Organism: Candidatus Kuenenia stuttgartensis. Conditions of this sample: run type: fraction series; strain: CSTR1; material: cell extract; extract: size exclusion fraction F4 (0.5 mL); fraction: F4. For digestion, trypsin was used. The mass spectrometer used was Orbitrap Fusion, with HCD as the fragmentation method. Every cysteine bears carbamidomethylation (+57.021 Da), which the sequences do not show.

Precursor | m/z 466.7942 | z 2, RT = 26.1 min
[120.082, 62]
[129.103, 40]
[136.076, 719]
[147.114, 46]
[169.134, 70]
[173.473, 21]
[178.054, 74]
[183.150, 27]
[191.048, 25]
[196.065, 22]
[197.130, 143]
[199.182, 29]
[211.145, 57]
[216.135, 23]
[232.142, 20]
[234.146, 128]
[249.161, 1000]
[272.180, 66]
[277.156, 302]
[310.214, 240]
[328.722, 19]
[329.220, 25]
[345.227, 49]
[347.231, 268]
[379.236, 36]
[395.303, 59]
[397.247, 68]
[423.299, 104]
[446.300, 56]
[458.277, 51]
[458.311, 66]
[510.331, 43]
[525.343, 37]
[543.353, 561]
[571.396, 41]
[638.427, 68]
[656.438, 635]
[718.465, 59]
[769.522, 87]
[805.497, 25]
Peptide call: YILPVLSK (99%)
Elemental formula: C46H77N9O11
Calculated mass: 931.5743 Da
Precursor mass error: -0.4 ppm
Explained intensity: 88%
Bond coverage: 7 of 7
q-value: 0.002
Measured neutral mass: 931.574 Da
Order not fixed by the main ion series: none
Matched peaks:
129.103: y1-H2O
136.076: immonium Y
147.114: y1
169.134: int(PV-CO)
183.150: int(LP-CO)
197.130: int(PV)
211.145: int(LP)
216.135: y2-H2O
234.146: y2
249.161: a2
272.180: y5²⁺
277.156: b2
310.214: int(LPV)
328.722: y6²⁺
329.220: y3-H2O
347.231: y3
397.247: int(PVLS)
423.299: int(ILPV)
446.300: y4
525.343: y5-H2O
543.353: y5
638.427: y6-H2O
656.438: y6
769.522: y7